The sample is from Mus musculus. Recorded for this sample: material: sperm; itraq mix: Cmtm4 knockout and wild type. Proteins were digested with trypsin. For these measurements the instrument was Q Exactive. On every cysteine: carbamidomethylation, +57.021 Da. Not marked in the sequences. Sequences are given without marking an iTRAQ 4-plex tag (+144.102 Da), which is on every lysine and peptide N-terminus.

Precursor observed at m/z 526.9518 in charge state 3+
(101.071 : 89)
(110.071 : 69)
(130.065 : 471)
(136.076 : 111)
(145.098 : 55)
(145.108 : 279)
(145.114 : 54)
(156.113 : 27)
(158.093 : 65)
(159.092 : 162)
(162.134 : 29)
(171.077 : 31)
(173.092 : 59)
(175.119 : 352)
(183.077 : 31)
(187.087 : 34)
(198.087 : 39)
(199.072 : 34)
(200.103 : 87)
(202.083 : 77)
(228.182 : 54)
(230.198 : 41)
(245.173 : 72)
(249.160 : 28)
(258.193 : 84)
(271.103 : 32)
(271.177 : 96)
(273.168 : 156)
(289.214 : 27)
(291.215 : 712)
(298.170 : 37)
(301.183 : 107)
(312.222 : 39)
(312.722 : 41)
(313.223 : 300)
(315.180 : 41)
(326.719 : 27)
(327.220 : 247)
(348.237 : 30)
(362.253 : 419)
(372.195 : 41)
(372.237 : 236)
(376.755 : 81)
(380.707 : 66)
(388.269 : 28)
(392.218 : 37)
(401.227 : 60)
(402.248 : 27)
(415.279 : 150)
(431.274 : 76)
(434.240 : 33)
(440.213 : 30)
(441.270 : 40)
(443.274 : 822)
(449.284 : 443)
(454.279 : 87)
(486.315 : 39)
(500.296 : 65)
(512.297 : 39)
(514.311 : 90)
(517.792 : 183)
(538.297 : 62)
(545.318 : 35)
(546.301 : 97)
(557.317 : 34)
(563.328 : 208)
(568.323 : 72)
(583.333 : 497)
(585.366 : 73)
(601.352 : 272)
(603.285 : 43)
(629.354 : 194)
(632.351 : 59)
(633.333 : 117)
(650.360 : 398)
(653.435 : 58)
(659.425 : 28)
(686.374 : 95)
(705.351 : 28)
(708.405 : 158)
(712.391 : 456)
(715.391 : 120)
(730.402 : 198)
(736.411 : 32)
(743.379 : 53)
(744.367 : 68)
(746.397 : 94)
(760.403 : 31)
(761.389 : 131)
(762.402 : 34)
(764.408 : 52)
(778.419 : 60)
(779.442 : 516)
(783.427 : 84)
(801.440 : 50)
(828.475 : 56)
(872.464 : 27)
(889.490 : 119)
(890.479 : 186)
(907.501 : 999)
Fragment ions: {"101.071": "immonium Q", "145.098": "int. TA-CO", "145.108": "whole tag", "159.092": "immonium W", "173.092": "int. TA", "200.103": "int. AQ", "202.083": "int. SN", "230.198": "a1", "258.193": "b1", "291.215": "y1", "362.253": "y2", "372.237": "b2", "380.707": "y6-H2O 2+", "415.279": "a3", "431.274": "y3-H2O", "443.274": "b3", "449.284": "y3", "545.318": "y4-H2O", "546.301": "y4-NH3", "563.328": "y4", "629.354": "b4", "632.351": "y5-H2O", "633.333": "y5-NH3", "650.360": "y5", "712.391": "b5-H2O", "730.402": "b5", "760.403": "y6-H2O", "761.389": "y6-NH3", "778.419": "y6", "783.427": "b6-H2O", "801.440": "b6"}
Possible peptides:
  INAWTAQSNSAK | 0.99
Modifications: only the fixed ones | Error: -4.4 ppm | Matched intensity: 45% | Precursor neutral mass: 1577.834 Da